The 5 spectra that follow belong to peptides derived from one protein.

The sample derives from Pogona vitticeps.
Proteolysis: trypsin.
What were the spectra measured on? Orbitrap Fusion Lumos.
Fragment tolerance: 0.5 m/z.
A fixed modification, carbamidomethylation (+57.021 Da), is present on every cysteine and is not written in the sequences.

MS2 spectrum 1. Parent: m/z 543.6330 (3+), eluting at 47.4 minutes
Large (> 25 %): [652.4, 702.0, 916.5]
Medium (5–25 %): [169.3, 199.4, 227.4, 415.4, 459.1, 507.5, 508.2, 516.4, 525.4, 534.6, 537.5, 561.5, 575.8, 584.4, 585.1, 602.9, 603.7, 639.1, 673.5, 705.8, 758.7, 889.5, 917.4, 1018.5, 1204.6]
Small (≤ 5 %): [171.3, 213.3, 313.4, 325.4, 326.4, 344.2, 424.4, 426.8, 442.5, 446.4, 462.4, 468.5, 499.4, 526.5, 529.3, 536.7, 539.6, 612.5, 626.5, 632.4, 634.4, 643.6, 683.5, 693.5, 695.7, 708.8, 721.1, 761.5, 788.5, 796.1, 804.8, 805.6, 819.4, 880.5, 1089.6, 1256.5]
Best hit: LLVVDAETDERLQK, 0.99
Fragment matches: 702.0 [y12^2]; 652.4 [y11^2]; 758.7 [y13^2]; 602.9 [y10^2]; 199.4 [a2]; 227.4 [b2]; 1204.6 [y10]; 889.5 [y7]; 673.5 [y5]; 1018.5 [y8]; 1089.6 [y9]; 788.5 [y6]

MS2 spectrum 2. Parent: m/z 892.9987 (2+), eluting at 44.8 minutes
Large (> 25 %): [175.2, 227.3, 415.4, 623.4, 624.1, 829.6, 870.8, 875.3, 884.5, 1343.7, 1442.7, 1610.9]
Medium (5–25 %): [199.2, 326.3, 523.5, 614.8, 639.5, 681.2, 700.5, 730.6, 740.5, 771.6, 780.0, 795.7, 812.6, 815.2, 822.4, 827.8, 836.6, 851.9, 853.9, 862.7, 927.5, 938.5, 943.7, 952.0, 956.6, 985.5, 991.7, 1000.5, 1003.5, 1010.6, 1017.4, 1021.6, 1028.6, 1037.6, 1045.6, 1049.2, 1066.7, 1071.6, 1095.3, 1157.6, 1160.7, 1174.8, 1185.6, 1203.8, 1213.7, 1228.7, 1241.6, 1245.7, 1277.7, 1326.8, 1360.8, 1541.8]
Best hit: LLVVDAETDERLQKR, 0.99
Fragment matches: 623.4 [y10^2]; 1610.9 [b14]; 884.5 [precursor-H2O^2]; 829.6 [y6]; 175.2 [y1]; 1442.7 [y12-NH3]; 227.3 [b2]; 1028.6 [y8-NH3]; 700.5 [y5]; 780.0 [y13^2]; 1228.7 [y10-NH3]; 523.5 [y8^2]; 326.3 [b3]; 956.6 [b9]; 1157.6 [y9-NH3]; 730.6 [y12^2]; 812.6 [y6-NH3]; 1360.8 [y11]; 836.6 [y14^2]; 1045.6 [y8]; 1241.6 [b11]; 1245.7 [y10]; 1213.7 [a11]; 199.2 [a2]; 740.5 [b7]; 938.5 [b9-H2O]; 1174.8 [y9]; 1326.8 [a12]

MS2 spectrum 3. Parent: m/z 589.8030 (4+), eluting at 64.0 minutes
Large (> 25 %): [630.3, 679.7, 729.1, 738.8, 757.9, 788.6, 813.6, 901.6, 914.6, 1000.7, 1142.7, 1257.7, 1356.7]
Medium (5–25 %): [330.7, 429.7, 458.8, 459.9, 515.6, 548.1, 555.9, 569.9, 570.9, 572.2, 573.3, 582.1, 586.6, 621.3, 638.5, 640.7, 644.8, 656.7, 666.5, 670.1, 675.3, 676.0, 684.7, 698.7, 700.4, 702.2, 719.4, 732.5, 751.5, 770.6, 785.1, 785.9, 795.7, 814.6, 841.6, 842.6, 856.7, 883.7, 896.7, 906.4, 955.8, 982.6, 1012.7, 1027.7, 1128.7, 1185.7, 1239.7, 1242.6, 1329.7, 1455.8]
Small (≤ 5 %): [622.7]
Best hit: SGGDETKLLVVDDLTDEFFKK, 0.99
Fragment matches: 914.6 [y7]; 1257.7 [y10]; 813.6 [y6]; 788.6 [b8]; 901.6 [b9]; 1000.7 [b10]; 1356.7 [y11]; 1142.7 [y9]; 1027.7 [y8]; 698.7 [y5]; 675.3 [b7]; 572.2 [y9^2]; 770.6 [b8-H2O]; 719.4 [y18^3 or y12-H2O^2]; 814.6 [y6 M+1]; 1239.7 [y10-H2O]; 896.7 [y15-H2O^2 or y7-H2O]; 1329.7 [b13]; 785.1 [y13^2]; 883.7 [b9-H2O]; 670.1 [y11-H2O^2]; 841.6 [y14^2]; 982.6 [b10-H2O]; 1455.8 [y12]

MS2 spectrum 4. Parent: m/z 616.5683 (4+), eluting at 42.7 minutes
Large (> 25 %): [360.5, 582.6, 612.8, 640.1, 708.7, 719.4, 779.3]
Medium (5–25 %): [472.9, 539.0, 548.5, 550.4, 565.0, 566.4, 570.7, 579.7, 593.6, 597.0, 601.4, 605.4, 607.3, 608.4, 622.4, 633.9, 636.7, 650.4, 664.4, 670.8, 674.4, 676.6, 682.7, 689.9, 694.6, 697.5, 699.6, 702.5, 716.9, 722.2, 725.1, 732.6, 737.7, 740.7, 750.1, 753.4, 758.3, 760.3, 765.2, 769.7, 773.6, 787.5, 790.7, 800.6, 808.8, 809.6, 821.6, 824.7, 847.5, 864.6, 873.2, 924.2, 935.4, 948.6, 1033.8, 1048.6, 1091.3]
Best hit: KGPNGYGFNLHSDKTKPGQYVR, 0.99
Fragment matches: 719.4 [y6]; 360.5 [y6^2]; 640.1 [y11^2]; 708.7 [y12^2]; 779.3 [y21^3]; 582.6 [b16^3]; 873.2 [b16^2]; 472.9 [y12^3]; 935.4 [b9]; 1048.6 [b10]; 760.3 [y20^3]; 924.2 [y16^2]; 622.4 [y5]; 765.2 [y13^2]; 593.6 [b11^2]; 694.6 [b13^2]; 699.6 [y12-H2O^2]; 689.9 [y18^3]; 674.4 [b7]; 758.3 [b14^2]; 605.4 [y5-NH3]; 948.6 [y8]; 1091.3 [y19^2]; 847.5 [y7]

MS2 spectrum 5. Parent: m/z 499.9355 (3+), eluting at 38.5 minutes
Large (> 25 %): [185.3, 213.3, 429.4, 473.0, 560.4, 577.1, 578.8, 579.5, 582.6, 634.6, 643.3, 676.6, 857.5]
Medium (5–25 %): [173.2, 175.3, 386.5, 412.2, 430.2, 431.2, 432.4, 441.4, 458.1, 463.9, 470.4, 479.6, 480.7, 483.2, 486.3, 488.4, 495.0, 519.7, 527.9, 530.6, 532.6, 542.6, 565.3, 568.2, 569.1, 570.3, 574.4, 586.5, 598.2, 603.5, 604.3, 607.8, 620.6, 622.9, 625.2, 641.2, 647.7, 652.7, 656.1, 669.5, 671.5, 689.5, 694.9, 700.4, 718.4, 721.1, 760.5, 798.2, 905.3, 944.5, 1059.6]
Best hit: LVEPDSPAEKSGLR, 0.99
Fragment matches: 634.6 [y12-H2O^2]; 578.8 [y11^2]; 473.0 [y9^2]; 185.3 [a2]; 560.4 [y5]; 577.1 [b11^2]; 429.4 [y8^2]; 857.5 [y8]; 643.3 [y12^2]; 213.3 [b2]; 530.6 [y10^2]; 432.4 [y4]; 386.5 [y11^3]; 689.5 [y6]; 175.3 [y1]; 641.2 [b6]; 944.5 [y9]; 760.5 [y7]; 1059.6 [y10]

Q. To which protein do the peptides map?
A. Na(+)/H(+) exchange regulatory cofactor NHE-RF (NHERF1, A0A6J0UPH4).

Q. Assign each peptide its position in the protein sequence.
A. LVEPDSPAEKSGLR (42-55), LLVVDAETDERLQK (89-102), LLVVDAETDERLQKR (89-103), KGPNGYGFNLHSDKTKPGQYVR (181-202), SGGDETKLLVVDDLTDEFFKK (243-263).

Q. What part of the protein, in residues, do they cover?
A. Residue count: 72 covered of 376 total (19%).